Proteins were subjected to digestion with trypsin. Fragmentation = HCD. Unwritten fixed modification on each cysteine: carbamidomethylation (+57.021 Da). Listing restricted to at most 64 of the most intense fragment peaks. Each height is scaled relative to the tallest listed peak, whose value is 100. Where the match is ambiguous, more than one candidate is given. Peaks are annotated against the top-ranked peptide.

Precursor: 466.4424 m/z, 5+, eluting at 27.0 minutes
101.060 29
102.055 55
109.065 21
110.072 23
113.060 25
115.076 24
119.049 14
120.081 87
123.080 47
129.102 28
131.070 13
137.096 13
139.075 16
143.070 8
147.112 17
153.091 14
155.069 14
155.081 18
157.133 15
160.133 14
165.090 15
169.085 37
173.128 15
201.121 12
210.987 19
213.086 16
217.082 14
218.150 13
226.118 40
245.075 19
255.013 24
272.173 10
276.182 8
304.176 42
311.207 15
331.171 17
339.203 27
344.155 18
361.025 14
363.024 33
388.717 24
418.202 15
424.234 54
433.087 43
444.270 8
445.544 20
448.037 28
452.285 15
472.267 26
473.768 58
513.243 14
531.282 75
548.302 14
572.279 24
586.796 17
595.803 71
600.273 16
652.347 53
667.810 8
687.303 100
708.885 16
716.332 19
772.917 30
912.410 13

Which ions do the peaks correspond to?
102.055,imm. E
110.072,imm. H
226.118,int PGA
272.173,y2
331.171,b3
339.203,int PGAL
344.155,b7++
388.717,y6++
418.202,b4
424.234,y7++
452.285,int PGALL
473.768,y8++
531.282,y9++
572.279,b6
586.796,y10-H2O++
595.803,y10++
652.347,y11++
687.303,b7
708.885,y12++
772.917,y14++
912.410,b10

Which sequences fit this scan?
SSRSPGDPGALLEDVAHNPRPR - 0.99

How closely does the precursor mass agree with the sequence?
The calculated m/z is 466.4419, so the error is +1.1 ppm.